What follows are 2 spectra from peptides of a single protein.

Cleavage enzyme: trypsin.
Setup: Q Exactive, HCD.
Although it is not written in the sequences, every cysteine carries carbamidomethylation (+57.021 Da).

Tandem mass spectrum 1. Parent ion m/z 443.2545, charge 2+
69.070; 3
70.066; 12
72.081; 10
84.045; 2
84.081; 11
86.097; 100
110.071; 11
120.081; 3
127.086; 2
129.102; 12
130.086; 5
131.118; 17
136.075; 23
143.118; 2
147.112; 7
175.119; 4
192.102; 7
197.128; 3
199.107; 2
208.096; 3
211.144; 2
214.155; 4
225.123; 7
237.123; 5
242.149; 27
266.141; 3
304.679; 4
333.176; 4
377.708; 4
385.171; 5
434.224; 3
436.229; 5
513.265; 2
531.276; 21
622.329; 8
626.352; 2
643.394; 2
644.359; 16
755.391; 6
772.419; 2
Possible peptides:
1. IQLPTGEK: secure, 99%
Peak assignments:
* 147.112 = y1 +K
* 333.176 = y3 +GE
* 434.224 = y4 +T
* 531.276 = y5 +P
* 266.141 = y5^2
* 644.359 = y6 +L
* 772.419 = y7 +Q
* 242.149 = b2 +IQ
* 129.102 = y1-H2O
* 130.086 = y1-NH3
* 513.265 = y5-H2O
* 626.352 = y6-H2O
* 755.391 = y7-NH3
* 377.708 = y7-H2O^2
* 225.123 = b2-NH3
* 214.155 = a2
* 199.107 = int. PT
* 211.144 = int. LP
* 385.171 = int. PTGE
* 70.066 = imm P
* 84.045 = imm E-H2O
* 84.081 = imm K-NH3
* 86.097 = imm L/I

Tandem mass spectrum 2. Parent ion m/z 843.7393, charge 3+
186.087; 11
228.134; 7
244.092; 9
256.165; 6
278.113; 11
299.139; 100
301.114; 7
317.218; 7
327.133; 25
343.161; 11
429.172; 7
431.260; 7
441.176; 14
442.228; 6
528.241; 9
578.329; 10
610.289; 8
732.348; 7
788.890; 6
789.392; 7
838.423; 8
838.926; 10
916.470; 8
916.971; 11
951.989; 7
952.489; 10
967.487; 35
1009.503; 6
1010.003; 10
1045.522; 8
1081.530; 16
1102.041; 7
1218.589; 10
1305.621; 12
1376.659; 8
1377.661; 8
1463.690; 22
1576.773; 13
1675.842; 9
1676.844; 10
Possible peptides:
1. YYNADAGVVISASHNPYEFNGIK: secure, 99%
Peak assignments:
* 317.218 = y3 +GIK
* 431.260 = y4 +N
* 578.329 = y5 +F
* 967.487 = y8 +PYE
* 1081.530 = y9 +N
* 1218.589 = y10 +H
* 1305.621 = y11 +S
* 1376.659 = y12 +A
* 1463.690 = y13 +S
* 732.348 = y13^2
* 1576.773 = y14 +I
* 788.890 = y14^2
* 1675.842 = y15 +V
* 838.423 = y15^2
* 916.470 = y17^2 +GV
* 951.989 = y18^2 +A
* 1009.503 = y19^2 +D
* 1102.041 = y21^2 +NA
* 327.133 = b2 +YY
* 441.176 = b3 +N
* 299.139 = a2
* 186.087 = int. NA
* 228.134 = int. AGV
* 244.092 = int. DAG
* 256.165 = int. GVV
* 278.113 = int. YN
* 301.114 = int. NAD
* 343.161 = int. DAGV
* 789.392 = y14^2 isotope
* 838.926 = y15^2 isotope
* 916.971 = y17^2 isotope
* 952.489 = y18^2 isotope
* 1010.003 = y19^2 isotope
* 1377.661 = y12 isotope
* 1676.844 = y15 isotope

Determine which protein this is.
Phosphoglucosamine mutase (glmM, A3DEL6, Acetivibrio thermocellus).

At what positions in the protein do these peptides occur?
YYNADAGVVISASHNPYEFNGIK (89-111), IQLPTGEK (139-146).

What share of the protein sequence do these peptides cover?
They cover 7% of the protein, 31 of its 449 residues.